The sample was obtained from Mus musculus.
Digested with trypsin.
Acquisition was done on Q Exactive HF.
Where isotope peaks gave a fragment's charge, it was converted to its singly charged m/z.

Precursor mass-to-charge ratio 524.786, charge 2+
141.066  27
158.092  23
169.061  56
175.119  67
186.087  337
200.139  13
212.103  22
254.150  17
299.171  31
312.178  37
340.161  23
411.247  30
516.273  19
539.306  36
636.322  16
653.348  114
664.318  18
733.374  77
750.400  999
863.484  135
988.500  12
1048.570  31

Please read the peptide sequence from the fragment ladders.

The precursor is at m/z 524.786, its charge is 2+, and its neutral mass is 1047.557 Da.

From a start of water plus a proton (19.018), the y ions read from the C-terminal end:
y1 175.119: +156.101 = R
y2 312.178: +137.059 = H
y3 411.247: +99.069 = V
y4 539.306: +128.059 = Q
y5 653.348: +114.042 = N
y6 750.400: +97.052 = P
y7 863.484: +113.084 = L/I
Last y ion to MH+: 185.08 = a gap that may be A + N, or G + Q (this step gives no order)

b series, N-terminal end first, starting from the mass of a proton (1.007):
b2 186.087: +185.080 = a gap that may be A + N, or G + Q (this step gives no order)
b3 299.171: +113.084 = L/I

Putting the steps together: {185.080}LPNQVHR. This is not a full sequence. Leu and Ile weigh the same, so both are written L.

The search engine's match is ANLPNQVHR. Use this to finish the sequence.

AN accounts for the 185.080 gap (calc. 185.080).
Peptide mass: 1047.557 Da (calculated).

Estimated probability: 99%
Fragment assignments: {"y_6": 750.400, "b_2": 186.087, "y_7": 863.484, "y_5": 653.348, "y_6-17": 733.374, "y_1": 175.119, "b_2-17": 169.061, "y_2": 312.178, "y_4": 539.306, "b_3": 299.171, "p": 1048.570, "y_3": 411.247, "int(PNQ)": 340.161, "a_2": 158.092, "int(PN)": 212.103, "p-17^2": 516.273, "y_5-17": 636.322}